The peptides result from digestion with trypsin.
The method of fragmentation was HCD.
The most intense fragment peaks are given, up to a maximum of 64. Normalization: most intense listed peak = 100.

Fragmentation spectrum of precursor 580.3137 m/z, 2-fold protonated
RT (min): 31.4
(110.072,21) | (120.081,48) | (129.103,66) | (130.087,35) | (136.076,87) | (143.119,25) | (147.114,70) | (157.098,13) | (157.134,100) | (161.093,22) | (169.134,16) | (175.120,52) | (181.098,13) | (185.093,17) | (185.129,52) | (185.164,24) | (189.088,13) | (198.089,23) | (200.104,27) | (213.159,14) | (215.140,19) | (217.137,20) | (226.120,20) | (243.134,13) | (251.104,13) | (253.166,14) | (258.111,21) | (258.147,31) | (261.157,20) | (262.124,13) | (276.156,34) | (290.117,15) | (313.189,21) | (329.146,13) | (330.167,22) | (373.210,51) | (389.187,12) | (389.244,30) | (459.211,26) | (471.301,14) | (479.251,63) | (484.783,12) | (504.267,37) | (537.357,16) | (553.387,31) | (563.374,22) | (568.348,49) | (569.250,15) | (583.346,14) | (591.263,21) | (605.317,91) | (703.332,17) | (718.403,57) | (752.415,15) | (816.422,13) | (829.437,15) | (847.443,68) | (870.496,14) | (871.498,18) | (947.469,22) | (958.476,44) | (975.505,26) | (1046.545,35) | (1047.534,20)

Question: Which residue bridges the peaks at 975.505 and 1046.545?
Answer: Subtraction gives 71.040, which matches the residue mass of alanine (A) (71.037).

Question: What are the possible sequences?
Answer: LAQEITDIEK, 0.99

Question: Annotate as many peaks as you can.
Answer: 129.103 y_1-18 | 130.087 y_1-17 | 147.114 y_1 | 157.134 a_2 | 185.129 b_2 | 200.104 int(AQ) | 215.140 int(IT) | 243.134 int(EI) | 258.111 int(QE) | 258.147 y_2-18 | 276.156 y_2 | 313.189 b_3 | 329.146 int(AQE) | 330.167 int(ITD) | 389.244 y_3 | 459.211 int(EITD) | 479.251 y_8-18^2+ | 504.267 y_4 | 605.317 y_5 | 718.403 y_6 | 829.437 y_7-18 | 847.443 y_7 | 958.476 y_8-17 | 975.505 y_8 | 1046.545 y_9